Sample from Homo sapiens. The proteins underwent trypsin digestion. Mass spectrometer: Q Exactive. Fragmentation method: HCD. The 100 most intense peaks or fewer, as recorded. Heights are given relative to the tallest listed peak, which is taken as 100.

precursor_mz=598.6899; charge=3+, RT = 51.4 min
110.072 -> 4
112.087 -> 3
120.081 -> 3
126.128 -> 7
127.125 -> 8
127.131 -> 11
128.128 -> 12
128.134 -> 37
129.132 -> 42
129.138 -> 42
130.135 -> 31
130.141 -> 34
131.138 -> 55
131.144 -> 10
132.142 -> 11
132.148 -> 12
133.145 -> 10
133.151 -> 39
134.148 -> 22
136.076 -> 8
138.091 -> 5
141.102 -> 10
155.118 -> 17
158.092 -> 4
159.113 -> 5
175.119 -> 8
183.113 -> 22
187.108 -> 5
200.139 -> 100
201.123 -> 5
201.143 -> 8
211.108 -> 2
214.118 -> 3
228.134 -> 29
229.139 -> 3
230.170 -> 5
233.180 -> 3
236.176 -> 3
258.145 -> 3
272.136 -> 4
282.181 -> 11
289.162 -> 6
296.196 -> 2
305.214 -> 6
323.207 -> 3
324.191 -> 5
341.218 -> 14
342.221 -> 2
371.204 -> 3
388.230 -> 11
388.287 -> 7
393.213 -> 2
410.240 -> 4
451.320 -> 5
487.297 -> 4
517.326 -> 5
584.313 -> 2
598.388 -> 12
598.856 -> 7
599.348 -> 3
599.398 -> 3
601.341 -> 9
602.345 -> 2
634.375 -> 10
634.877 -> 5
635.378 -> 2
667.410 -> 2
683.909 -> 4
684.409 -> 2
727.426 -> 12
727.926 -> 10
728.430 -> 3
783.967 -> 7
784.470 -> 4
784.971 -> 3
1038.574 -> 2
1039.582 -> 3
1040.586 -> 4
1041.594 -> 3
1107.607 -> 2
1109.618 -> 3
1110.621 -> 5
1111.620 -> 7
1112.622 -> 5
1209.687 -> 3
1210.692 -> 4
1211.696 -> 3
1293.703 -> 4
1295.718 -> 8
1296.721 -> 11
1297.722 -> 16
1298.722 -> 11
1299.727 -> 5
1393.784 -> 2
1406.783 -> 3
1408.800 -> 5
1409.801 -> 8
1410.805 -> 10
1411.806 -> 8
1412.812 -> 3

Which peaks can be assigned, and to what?
175.119 [y1]; 289.162 [y3]; 388.230 [y4]; 487.297 [y5]; 601.341 [y6]; 517.326 [y7++]; 634.375 [y9++]; 683.909 [y10++]; 727.426 [y11++]; 783.967 [y12++]; 228.134 [b2]; 341.218 [b3]; 158.092 [y1-NH3]; 272.136 [y3-NH3]; 371.204 [y4-NH3]; 584.313 [y6-NH3]; 211.108 [b2-NH3]; 323.207 [b3-H2O]; 324.191 [b3-NH3]; 410.240 [b4-H2O]; 200.139 [a2]; 159.113 [int. SV-CO]; 183.113 [int. LS-H2O]; 187.108 [int. SV]; 201.123 [int. LS]; 214.118 [int. NV]; 258.145 [int. SVA]; 667.410 [int. AYK[TMTpro]]; 112.087 [R-NH3 immonium]; 136.076 [Y immonium]; 305.214 [whole tag]; 126.128 [reporter]; 127.125 [reporter]; 127.131 [reporter]; 128.128 [reporter]; 128.134 [reporter]; 129.132 [reporter]; 129.138 [reporter]; 130.135 [reporter]; 130.141 [reporter]; 131.138 [reporter]; 131.144 [reporter]; 132.142 [reporter]; 132.148 [reporter]; 133.145 [reporter]; 133.151 [reporter]; 134.148 [reporter]; 201.143 [a2 iso1]; 229.139 [b2 iso1]; 342.221 [b3 iso1]; 602.345 [y6 iso1]; 634.877 [y9++ iso1]; 635.378 [y9++ iso2]; 684.409 [y10++ iso1]; 727.926 [y11++ iso1]; 728.430 [y11++ iso2]; 784.470 [y12++ iso1]; 784.971 [y12++ iso2]

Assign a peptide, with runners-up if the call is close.
NLLSVAYK[TMTpro]NVVGGR
Confidence in the match: confident

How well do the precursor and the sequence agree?
The computed m/z is 598.6901; the error is therefore -0.3 ppm.

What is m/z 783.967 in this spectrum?
What appears at m/z 783.967 is y12++, namely the last 12 residues (LSVAYKNVVGGR), charge 2+.

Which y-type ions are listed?
y1, y3, y4, y5, y6, y7, y9, y10, y11 and y12.

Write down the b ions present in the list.
b2 and b3.